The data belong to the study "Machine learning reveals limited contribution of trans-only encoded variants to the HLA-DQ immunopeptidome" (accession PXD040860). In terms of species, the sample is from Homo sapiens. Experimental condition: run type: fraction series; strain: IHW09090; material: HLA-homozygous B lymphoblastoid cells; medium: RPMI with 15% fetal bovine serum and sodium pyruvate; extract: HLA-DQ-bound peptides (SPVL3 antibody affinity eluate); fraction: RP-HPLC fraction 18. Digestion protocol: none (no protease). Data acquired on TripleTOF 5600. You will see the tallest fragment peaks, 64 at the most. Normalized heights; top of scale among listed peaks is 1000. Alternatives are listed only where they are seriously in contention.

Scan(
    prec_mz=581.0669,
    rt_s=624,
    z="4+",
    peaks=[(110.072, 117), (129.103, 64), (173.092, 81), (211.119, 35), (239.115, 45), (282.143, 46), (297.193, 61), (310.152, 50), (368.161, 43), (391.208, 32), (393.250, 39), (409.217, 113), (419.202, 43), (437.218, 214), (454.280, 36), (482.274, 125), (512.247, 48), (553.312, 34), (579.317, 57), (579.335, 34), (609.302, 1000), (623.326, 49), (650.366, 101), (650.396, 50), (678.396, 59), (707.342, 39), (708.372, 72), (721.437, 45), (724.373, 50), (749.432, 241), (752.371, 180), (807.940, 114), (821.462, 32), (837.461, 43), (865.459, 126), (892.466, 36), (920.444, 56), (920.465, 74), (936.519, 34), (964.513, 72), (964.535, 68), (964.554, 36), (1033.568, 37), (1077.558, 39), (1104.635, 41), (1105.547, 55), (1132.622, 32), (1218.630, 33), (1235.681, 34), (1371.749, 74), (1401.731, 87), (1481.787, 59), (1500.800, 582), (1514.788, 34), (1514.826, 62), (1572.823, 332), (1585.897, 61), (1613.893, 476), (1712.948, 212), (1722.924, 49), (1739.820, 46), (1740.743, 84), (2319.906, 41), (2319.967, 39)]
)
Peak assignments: 110.072 H immonium, 173.092 y2, 211.119 TH-CO internal, 239.115 TH internal, 297.193 PAK internal, 310.152 y3, 437.218 PTTH internal, 482.274 PAKGGA internal, 512.247 y5, 609.302 y6, 623.326 PSRGPQ internal, 678.396 b8, 708.372 y7, 721.437 a9, 749.432 b9, 821.462 y8, 1371.749 b15, 1500.800 b16, 1572.823 y15, 1585.897 a17, 1613.893 b17, 1712.948 b18, 1722.924 y17-H2O
Match: VPAKGGAPAPSRGPQELVPTTHPG (probable)
PTMs: none
Theoretical neutral mass: 2320.2288 Da
Precursor mass error: +4.2 ppm
Backbone bonds with an ion: 9 of 23
Protein match: Disintegrin and metalloproteinase domain-containing protein 8 (ADAM8, P78325)
Organism: Homo sapiens
Neutral mass: 2320.238 Da